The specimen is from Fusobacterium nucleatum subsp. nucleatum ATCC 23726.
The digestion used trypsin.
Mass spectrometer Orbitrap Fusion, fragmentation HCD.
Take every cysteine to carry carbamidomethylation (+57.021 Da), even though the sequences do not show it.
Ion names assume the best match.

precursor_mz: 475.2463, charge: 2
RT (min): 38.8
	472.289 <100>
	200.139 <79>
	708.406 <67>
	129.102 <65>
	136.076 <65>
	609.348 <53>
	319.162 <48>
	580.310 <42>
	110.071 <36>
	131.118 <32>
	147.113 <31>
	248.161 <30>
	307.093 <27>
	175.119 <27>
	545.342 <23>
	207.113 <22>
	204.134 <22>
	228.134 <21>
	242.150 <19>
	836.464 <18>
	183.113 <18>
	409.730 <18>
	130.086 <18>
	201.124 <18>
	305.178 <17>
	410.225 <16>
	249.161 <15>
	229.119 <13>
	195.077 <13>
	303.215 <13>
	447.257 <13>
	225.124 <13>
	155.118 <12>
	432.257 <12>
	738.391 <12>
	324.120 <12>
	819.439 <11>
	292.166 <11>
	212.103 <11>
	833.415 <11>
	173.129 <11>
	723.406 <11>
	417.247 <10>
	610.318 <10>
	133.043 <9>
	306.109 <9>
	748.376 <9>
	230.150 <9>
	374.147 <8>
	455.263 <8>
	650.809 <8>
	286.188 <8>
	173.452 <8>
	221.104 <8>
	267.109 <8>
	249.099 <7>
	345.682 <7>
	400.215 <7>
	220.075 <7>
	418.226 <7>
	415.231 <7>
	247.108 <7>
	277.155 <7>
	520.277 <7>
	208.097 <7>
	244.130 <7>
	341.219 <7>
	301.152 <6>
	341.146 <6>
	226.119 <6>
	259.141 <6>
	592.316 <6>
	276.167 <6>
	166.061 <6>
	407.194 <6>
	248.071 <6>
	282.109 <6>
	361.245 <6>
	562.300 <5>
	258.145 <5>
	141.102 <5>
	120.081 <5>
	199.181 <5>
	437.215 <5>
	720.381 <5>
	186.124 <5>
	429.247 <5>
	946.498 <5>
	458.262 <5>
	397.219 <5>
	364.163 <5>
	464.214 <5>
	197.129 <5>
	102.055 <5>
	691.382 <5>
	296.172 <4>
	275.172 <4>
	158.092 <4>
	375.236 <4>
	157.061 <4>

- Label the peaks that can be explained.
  {"y1 +R": 175.119, "y2 +T": 276.167, "y3 +V": 375.236, "y4 +P": 472.289, "y5 +H": 609.348, "y5++": 305.178, "y6 +E": 738.391, "y7++ +P": 418.226, "b2 +NP": 212.103, "b3 +E": 341.146, "y1-NH3": 158.092, "y2-NH3": 259.141, "y4-NH3": 455.263, "y4-NH3++": 228.134, "y5-NH3": 592.316, "y5-H2O++": 296.172, "y6-H2O": 720.381, "b2-NH3": 195.077, "b3-NH3": 324.120, "internal PEH": 364.163, "imm E": 102.055, "imm H": 110.071}

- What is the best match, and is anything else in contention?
  NPEHPVTR
Posterior probability: 99%

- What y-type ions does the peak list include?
  y1, y2, y3, y4, y5, y6 and y7.